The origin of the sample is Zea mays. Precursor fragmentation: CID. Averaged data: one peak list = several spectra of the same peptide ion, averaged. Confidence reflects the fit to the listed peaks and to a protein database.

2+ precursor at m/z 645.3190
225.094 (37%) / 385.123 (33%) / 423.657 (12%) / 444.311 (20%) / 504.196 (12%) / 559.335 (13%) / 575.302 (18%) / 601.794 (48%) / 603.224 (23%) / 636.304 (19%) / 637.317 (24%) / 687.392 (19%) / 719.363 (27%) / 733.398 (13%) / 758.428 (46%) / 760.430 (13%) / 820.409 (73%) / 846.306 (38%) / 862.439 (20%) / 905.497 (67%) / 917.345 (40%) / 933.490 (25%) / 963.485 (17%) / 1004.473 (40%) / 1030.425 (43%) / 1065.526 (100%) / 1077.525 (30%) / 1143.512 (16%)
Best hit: SHC[Carbamidomethyl]FAQDALLK
Estimated confidence: 0.99
Alternative assignments: n/a
Modified residues: carbamidomethylation on C3; Elemental formula: C56H88N16O17S; Calculated mass: 1288.6234 Da; Cleavages seen: 10 of 10; Residues whose order the peaks leave open: none
Interpreted peaks: b2 at 225.09 | b3 at 385.12 | b7++ at 423.66 | y4 at 444.31 | y5 at 559.34 | y10++ at 601.79 | b5 at 603.22 | p-H2O++ at 636.30 | y6 at 687.39 | y7 at 758.43 | b7 at 846.31 | y8 at 905.50 | b8 at 917.35 | b9 at 1030.43 | y9 at 1065.53 | b10 at 1143.51